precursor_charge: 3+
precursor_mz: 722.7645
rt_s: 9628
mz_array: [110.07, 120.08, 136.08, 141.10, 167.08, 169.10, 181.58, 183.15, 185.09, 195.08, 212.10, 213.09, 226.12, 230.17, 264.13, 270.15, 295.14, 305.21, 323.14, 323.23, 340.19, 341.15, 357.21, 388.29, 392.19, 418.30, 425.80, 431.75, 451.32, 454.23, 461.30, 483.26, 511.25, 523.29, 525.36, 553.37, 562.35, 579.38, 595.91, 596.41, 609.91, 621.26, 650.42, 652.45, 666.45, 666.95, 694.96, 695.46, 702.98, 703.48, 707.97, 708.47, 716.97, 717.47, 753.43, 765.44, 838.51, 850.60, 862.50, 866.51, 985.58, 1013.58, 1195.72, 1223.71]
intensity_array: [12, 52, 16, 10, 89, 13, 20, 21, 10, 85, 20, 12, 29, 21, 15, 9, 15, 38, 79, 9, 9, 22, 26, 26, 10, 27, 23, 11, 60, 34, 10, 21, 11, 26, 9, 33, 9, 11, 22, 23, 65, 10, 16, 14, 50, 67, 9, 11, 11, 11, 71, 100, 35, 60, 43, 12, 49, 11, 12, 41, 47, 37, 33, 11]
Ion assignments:
m/z 357.21: y3 +PQI
m/z 621.26: y5 +PS(ph)
m/z 418.30: b1 +(tmtpro)-I
m/z 850.60: b2 +K(tmtpro)
m/z 425.80: b2++
m/z 553.37: b5++ +PTG
m/z 609.91: b6++ +L
m/z 666.45: b7++ +L
m/z 716.97: b8++ +T
m/z 340.19: y3-NH3
m/z 523.29: y5-H3PO4
m/z 707.97: b8-H2O++
m/z 305.21: intact tag
m/z 666.95: b7++ iso1
m/z 708.47: b8-H2O++ iso1
m/z 717.47: b8++ iso1
ID: (tmtpro)-IK(tmtpro)PTGLLTIPS(ph)PQI
Match confidence: probable, 95%
Modifications: a TMTpro tag on the N-terminus, a TMTpro tag on K2 and phosphorylation on S11 | Formula: C85[13C]14H171N18[15N]4O28P | Backbone bonds with an ion: 8 of 13 | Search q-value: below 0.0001 | Neutral mass: 2165.272 Da | Residues whose order the peaks leave open: P3-G5, P10-S11, P12-I14

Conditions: Material from Homo sapiens was analysed. Experimental condition: material: cortical organoids. Enzymatic digestion was performed using trypsin. MS instrument: Orbitrap Fusion Lumos | fragmentation: HCD.